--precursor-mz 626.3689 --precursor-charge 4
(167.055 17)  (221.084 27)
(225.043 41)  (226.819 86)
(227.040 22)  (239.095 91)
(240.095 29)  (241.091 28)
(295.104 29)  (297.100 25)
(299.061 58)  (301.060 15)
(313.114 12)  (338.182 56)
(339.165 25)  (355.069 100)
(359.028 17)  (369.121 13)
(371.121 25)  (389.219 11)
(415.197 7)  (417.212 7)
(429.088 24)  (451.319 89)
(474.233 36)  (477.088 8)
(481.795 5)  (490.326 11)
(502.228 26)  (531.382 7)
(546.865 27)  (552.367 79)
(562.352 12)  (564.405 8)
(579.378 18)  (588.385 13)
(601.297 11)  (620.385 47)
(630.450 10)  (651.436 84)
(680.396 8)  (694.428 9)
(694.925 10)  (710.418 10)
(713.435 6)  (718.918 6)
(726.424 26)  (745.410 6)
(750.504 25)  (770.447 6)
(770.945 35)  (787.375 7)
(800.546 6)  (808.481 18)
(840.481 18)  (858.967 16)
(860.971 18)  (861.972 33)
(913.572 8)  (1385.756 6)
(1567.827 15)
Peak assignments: y1 451.32; y2 579.38; y3 710.42; b3(2+) 490.33; b4(2+) 546.87; b5(2+) 620.39; b7(2+) 726.42; b9(2+) 840.48; y2-NH3 562.35
Sequence: (tmtpro)-LK(tmtpro)ELM(ox)PDVELMQK(tmtpro)
ID confidence: very strong
Not ruled out: nothing close
Formula: C93[13C]21H195N19[15N]6O31S2
Theoretical neutral mass: 2501.4419 Da
Precursor mass error: +1.8 ppm
Stretches of unproven order: L1-E3, P6-D7, V8-E9

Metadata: The peptides come from proteins digested with trypsin. Acquired on Orbitrap Fusion Lumos.